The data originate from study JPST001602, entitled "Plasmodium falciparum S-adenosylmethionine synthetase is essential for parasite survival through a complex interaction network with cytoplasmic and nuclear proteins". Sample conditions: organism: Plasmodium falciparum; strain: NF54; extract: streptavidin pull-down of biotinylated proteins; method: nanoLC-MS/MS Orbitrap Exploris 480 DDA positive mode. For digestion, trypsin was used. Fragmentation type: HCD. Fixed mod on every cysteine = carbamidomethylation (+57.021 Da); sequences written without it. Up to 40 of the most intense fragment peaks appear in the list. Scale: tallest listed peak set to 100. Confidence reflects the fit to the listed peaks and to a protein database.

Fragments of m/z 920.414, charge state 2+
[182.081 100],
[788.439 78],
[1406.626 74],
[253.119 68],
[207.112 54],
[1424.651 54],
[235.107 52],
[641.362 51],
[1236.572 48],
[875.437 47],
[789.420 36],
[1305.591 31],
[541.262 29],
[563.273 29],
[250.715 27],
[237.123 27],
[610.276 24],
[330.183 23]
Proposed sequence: KVEGNLFSCGSGSTYAY [fairly confident, 90%]
Modifications: only the fixed ones
Molecular formula: C80H118N20O28S
Backbone bonds with an ion: 6 of 16
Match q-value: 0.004
Residues whose order the peaks leave open: K1-L6, S8-G12, S13-T14
Peak identities: 182.081 = y1, 235.107 = y2-H2O, 253.119 = y2, 610.276 = b12-NH3^2, 641.362 = b6, 788.439 = b7, 1236.572 = b12, 1305.591 = b13-H2O, 1424.651 = b14